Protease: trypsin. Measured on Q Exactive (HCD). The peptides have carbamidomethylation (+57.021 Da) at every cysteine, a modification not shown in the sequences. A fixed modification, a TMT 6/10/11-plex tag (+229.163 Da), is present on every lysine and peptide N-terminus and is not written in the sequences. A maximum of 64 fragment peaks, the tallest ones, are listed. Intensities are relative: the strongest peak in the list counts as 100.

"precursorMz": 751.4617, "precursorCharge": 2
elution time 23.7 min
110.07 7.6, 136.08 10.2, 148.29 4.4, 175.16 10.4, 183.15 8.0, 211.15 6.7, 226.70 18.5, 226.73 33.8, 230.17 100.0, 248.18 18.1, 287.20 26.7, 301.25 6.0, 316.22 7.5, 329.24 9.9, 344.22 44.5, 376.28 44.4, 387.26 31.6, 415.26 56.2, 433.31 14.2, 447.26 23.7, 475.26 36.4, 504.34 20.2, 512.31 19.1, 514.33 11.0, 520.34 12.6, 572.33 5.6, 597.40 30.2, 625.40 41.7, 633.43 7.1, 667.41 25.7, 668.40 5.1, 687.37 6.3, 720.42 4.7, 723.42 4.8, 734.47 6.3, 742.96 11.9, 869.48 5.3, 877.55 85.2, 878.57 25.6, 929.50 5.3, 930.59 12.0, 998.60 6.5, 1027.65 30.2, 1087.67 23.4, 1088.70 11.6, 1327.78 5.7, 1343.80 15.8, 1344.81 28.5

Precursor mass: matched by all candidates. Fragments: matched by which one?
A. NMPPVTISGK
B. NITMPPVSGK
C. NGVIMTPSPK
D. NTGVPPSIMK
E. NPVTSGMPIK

Selected: A, NMPPVTISGK. The counts of b and y ions that match are 12 for A, 4 for B, 2 for C, 2 for D and 2 for E.

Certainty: high, 99%
Annotated peaks: [(230.17, "cleaved tag"), (316.22, "a1"), (344.22, "b1"), (376.28, "y1"), (433.31, "y2"), (447.26, "a2"), (475.26, "b2"), (514.33, "y8++"), (520.34, "y3"), (572.33, "b3"), (633.43, "y4"), (734.47, "y5"), (742.96, "p-NH3++"), (869.48, "b6"), (930.59, "y7"), (1027.65, "y8")]